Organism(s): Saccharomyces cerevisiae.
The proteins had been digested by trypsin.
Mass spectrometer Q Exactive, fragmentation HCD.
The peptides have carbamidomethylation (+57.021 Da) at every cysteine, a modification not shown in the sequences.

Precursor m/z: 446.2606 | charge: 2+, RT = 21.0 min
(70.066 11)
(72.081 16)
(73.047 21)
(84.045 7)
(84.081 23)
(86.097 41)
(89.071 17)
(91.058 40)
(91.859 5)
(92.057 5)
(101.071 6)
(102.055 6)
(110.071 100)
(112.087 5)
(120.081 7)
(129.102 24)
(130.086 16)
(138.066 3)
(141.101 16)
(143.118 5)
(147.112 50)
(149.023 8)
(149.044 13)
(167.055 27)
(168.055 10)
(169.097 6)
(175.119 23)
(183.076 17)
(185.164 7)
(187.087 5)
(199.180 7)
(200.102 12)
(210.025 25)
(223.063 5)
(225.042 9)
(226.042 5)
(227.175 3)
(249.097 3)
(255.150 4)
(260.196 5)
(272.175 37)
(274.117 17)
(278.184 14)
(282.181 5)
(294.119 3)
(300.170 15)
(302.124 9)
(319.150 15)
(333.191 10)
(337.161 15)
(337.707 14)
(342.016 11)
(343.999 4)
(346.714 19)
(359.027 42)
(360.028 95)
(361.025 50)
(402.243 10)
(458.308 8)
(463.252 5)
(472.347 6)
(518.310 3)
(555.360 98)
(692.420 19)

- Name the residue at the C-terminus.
  That is arginine (R).

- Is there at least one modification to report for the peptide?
  No.

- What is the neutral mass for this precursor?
  890.507 Da, where the mass equals 2 times (m/z − 1.00728).

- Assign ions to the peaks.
  175.12 y_1 +R; 458.31 y_4 +AIV; 555.36 y_5 +P; 278.18 y_5^2+; 692.42 y_6 +H; 346.71 y_6^2+; 200.10 b_2 +AQ; 337.16 b_3 +H; 183.08 b_2-NH3; 319.15 b_3-H2O; 282.18 internal PAI; 70.07 imm. P; 72.08 imm. V; 84.05 imm. Q-NH3; 86.10 imm. L/I; 101.07 imm. Q; 110.07 imm. H; 112.09 imm. R-NH3

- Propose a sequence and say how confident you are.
  AQHPAIVR
How sure: highly likely
Alternatives: none close